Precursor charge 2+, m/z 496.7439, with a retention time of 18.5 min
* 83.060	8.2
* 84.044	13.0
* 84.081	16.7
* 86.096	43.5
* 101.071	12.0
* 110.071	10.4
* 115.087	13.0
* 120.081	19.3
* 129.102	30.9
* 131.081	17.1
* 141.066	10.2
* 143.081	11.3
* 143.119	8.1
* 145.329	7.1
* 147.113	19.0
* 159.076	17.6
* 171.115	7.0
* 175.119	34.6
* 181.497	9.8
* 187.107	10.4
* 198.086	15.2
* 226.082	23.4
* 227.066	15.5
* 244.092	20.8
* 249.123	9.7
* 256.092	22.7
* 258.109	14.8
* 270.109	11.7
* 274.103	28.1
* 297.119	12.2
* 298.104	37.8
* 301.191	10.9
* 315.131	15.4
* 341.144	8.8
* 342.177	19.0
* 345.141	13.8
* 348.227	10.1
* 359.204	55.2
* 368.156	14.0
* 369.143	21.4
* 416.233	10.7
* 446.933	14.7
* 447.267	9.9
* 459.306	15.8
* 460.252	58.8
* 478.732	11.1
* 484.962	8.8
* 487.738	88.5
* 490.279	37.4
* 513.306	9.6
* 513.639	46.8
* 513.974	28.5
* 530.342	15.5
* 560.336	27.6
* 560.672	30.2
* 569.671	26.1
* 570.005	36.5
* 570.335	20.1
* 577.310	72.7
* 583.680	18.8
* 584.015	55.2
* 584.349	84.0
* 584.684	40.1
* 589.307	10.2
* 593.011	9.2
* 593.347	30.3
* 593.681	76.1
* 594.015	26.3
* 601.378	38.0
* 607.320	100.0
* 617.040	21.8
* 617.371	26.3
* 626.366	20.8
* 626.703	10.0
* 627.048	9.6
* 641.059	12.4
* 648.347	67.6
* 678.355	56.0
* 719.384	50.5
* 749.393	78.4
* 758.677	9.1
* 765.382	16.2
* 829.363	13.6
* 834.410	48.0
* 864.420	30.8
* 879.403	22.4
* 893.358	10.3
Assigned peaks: 175.119 y1, 359.204 y3, 460.252 y4, 607.320 y5, 678.355 y6, 749.393 y7, 864.420 y8, 244.092 b2, 315.131 b3, 342.177 y3-NH3, 589.307 y5-H2O, 226.082 b2-H2O, 227.066 b2-NH3, 297.119 b3-H2O, 298.104 b3-NH3, 368.156 b4-H2O, 369.143 b4-NH3, 101.071 a1, 487.738 p-H2O^2+, 258.109 DAA internal, 84.044 Q-NH3 immonium, 120.081 F immonium
Peptide: QDAAFTPSR
Conf.: confident
Formula: C42H65N13O15; Theoretical neutral mass: 991.4723 Da; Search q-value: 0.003; Source protein: Actin like protein ALP2a (ALP2A, A0A125YYA2); Protein positions: 378-386; Taxon: Toxoplasma gondii
Probable second peptide in the scan: ASDAASPAFR/2 at m/z 496.74, with 159.076 b2, 274.103 b3, 345.141 b4, 490.279 y4, 577.310 y5, 648.347 y6, 719.384 y7, 834.410 y8

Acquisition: organism=Toxoplasma gondii ME49. Recorded for this sample: strain: ME49; extract: in-gel tryptic digest. The peptides come from proteins digested with trypsin. Which instrument? Orbitrap Eclipse.